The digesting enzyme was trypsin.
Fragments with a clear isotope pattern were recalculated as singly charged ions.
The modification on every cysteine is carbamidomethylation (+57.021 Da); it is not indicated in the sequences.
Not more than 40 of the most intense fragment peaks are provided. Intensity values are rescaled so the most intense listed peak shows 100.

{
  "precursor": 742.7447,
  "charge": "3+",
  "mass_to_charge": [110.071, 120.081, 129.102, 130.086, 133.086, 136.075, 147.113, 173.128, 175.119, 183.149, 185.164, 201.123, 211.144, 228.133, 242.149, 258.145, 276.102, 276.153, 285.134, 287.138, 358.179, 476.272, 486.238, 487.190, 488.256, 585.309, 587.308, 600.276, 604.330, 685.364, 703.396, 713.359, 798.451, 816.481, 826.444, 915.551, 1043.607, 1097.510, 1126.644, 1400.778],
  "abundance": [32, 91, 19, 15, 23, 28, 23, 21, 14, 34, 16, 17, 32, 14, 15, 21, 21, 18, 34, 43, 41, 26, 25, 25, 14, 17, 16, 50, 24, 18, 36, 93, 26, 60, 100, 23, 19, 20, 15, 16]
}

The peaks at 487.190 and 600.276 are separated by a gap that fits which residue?
A difference of 113.086 is observed; it matches leucine or isoleucine (L/I), residue mass 113.084.

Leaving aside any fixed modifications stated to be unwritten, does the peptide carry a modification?
Yes, list oxidation on M10.

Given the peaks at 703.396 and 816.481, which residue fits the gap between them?
The gap is 113.085, which matches leucine or isoleucine (L/I), residue mass 113.084.

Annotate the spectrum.
y1 147.11, y2 276.15, y4 476.27, y5 604.33, y6 703.40, y7 816.48, y8 915.55, y9 1043.61, y12 1400.78, b2 285.13, b4 487.19, b5 600.28, b6 713.36, b7 826.44, y1-18 129.10, y1-17 130.09, y2-18 258.15, y5-17 587.31, y10-64 1126.64, a6 685.36, a7 798.45, int. SI-28 173.13, int. LP-28 183.15, int. SI 201.12, int. LP 211.14, int. QV 228.13, int. M(+15.99)Q 276.10, int. PLM(+15.99) 358.18, int. PLM(+15.99)Q 486.24, int. LM(+15.99)QV 488.26, int. PLM(+15.99)QV 585.31, imm. H 110.07, imm. F 120.08

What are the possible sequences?
#1 HFSDILLPLM(+15.99)QVIVQSIEK, almost certain

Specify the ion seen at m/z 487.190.
You are looking at b4 at m/z 487.190, which corresponds to the first 4 residues (HFSD), charge 1+.

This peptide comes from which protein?
Importin-5 (LOC118262844, A0A2H1V8C6, Spodoptera frugiperda), residues 221 to 239.

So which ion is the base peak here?
Peak at m/z 826.444, assigned b7: the first 7 residues (HFSDILL), charge 1+.